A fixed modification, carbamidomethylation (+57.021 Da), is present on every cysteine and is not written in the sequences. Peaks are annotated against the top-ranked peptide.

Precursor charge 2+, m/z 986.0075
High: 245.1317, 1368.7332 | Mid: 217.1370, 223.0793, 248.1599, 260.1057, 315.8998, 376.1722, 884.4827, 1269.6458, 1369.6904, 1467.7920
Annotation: 245.1317: b2; 260.1057: internal-MQ; 1467.7920: y13; 217.1370: a2; 1269.6458: y11; 376.1722: b3; 248.1599: y2
Candidate: MLMQVVDEAAHEQLKTK
ID confidence: very likely
Chemical formula: C84H143N23O27S2; Theoretical neutral mass: 1969.9965 Da; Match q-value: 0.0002; Protein: Cobalt-precorrin-5B C(1)-methyltransferase (cbiD, A0A060HG95); Position in protein: 130-146; Order taken from the database: M1-L2, D7-K15, T16-K17

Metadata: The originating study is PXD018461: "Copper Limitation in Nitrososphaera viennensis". Derived from Nitrososphaera viennensis EN76. The study examines how the soil ammonia-oxidizing archaeon Nitrososphaera viennensis responds to copper limitation induced by the chelator TETA. Transcriptomics compared copper-limited and copper-replete cultures. Proteomics covered only two copper-limited cultures harvested on day 13, with no control proteomes. Experimental condition: strain: EN76; material: cells; treatment: copper limitation (TETA chelator); time: 13 days; extract: TRIzol protein extract. Digestion enzyme: trypsin. Acquisition instrument: Q Exactive Plus. Fragment m/z values are singly charged equivalents where a charge could be assigned, and as recorded otherwise.